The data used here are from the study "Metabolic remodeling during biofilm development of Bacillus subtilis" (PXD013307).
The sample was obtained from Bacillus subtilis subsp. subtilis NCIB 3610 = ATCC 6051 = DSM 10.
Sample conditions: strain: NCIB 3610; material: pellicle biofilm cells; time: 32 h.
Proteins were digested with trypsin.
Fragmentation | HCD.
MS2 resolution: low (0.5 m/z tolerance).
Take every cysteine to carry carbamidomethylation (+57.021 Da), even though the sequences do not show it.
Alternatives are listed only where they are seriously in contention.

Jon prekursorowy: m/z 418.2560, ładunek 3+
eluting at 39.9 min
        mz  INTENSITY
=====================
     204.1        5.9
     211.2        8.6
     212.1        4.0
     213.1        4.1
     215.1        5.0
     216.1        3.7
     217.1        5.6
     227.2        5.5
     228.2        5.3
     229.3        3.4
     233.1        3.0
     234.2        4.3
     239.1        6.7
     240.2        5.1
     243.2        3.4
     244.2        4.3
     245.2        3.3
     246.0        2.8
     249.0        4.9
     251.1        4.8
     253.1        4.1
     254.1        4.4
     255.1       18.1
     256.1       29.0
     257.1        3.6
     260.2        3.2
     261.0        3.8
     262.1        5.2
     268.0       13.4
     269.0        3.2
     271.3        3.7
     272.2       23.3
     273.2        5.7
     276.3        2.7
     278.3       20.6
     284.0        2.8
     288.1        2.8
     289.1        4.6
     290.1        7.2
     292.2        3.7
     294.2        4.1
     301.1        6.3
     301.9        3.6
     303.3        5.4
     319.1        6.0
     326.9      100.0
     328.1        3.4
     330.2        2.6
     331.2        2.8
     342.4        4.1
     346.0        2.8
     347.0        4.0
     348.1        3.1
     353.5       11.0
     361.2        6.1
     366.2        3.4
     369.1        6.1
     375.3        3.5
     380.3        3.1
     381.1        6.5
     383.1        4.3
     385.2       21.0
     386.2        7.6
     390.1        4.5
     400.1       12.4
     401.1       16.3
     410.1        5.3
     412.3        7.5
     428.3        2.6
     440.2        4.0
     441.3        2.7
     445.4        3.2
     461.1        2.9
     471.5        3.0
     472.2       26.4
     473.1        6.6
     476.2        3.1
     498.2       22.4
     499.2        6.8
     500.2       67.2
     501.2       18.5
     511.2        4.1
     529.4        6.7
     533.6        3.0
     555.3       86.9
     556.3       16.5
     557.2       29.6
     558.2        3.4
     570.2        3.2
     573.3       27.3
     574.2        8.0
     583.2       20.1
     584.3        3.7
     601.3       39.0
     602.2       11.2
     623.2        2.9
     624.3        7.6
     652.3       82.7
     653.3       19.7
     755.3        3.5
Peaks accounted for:
y6^2	326.9
y5	555.3
y6	652.3
b4	500.2
b5	601.3
b2	256.1
a4	472.2
y2	272.2
y4	498.2
y3	385.2
y5^2	278.3
y6 13C	653.3
b4 13C	501.2
y2-NH3	255.1
y5 13C	556.3
b5 13C	602.2
y3 13C	386.2
Best candidate: RVPFTPGLIPR
How sure: 0.99
Modified residues: none
Formula: C59H97N17O13
Monoisotopic mass: 1251.7452 Da
Intensity explained: 57%
Backbone bonds with an ion: 7 of 10
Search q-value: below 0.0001
Protein: UPF0754 membrane protein YheB (yheB, O07543)
Species: Bacillus subtilis
Measured neutral mass: 1251.746 Da
Order not fixed by the main ion series: R1-V2, P3-F4, P10-R11